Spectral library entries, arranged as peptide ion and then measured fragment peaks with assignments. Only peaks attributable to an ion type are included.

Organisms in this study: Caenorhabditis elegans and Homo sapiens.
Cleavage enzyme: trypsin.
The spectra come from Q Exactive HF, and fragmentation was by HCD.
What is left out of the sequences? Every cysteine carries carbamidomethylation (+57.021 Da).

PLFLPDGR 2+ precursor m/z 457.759
70.066 / 44 (imm. P)
86.097 / 100 (imm. L/I)
120.081 / 33 (imm. F)
158.093 / 8 (y1-NH3)
175.119 / 15 (y1)
183.149 / 46 (a2)
211.144 / 66 (b2)
232.141 / 68 (y2)
279.156 / 8 (y5++)
326.173 / 10 (int. LPD)
358.212 / 16 (b3)
557.306 / 38 (y5)
704.375 / 11 (y6)
Probability correct: 90%

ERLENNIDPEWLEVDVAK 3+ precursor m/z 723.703
159.091 / 47 (imm. W)
185.092 / 16 (int. DP-CO)
199.108 / 37 (int. PE-CO)
200.139 / 18 (y2-H2O)
201.124 / 24 (y2-NH3)
213.087 / 22 (int. DP)
215.139 / 23 (int. LE-CO)
218.151 / 25 (y2)
227.103 / 52 (int. PE)
229.118 / 14 (int. ID)
243.134 / 17 (int. LE)
317.217 / 26 (y3)
413.183 / 17 (int. PEW)
432.248 / 22 (y4)
531.315 / 22 (y5)
593.309 / 18 (y10++)
642.324 / 33 (b5)
655.311 / 17 (int. PEWLE)
660.361 / 37 (y6)
739.338 / 19 (b6-NH3)
756.365 / 99 (b6)
773.446 / 32 (y7)
841.456 / 19 (a7)
869.443 / 24 (b7)
959.529 / 38 (y8)
984.474 / 100 (b8)
1185.625 / 33 (y10)
1210.569 / 21 (b10)
Probability correct: 99%